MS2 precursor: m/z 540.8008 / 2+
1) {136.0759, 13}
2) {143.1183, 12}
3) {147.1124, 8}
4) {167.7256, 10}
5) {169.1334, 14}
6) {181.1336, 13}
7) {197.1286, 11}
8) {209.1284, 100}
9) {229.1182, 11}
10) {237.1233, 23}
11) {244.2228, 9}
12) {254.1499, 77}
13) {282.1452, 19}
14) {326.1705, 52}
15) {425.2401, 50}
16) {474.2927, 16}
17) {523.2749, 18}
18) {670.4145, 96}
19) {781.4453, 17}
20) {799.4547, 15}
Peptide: none found
Observed mass: 1079.587 Da

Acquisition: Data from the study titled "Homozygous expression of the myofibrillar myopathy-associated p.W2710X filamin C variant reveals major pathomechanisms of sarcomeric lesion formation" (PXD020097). Taxon: Mus musculus. Protease: trypsin. Spectra from Q Exactive.